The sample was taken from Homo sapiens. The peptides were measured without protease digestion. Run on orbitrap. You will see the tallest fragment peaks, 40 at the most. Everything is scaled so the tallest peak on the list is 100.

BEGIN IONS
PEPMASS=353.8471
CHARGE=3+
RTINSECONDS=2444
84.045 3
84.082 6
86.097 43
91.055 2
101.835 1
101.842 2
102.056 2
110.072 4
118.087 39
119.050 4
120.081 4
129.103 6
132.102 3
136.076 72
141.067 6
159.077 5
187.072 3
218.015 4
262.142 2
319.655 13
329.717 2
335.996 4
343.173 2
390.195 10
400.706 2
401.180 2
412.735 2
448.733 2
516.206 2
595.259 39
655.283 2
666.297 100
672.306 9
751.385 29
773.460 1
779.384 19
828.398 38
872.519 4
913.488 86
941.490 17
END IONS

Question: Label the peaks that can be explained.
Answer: 118.087 -> y1 +V, 187.072 -> b2 +GE, 343.173 -> b3 +R, 595.259 -> b5 +HD, 666.297 -> b6 +A, 779.384 -> b7 +L, 390.195 -> b7++, 159.077 -> a2, 751.385 -> a7, 84.045 -> imm. E-H2O, 86.097 -> imm. L/I, 102.056 -> imm. E, 110.072 -> imm. H, 136.076 -> imm. Y

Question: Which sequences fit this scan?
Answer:
* GERHDALYV, very strong
Probably co-isolated: REDDRVGLV/3 at m/z 353.53, with 401.180 -> b3, 516.206 -> b4, 672.306 -> b5, 828.398 -> b7, 941.490 -> b8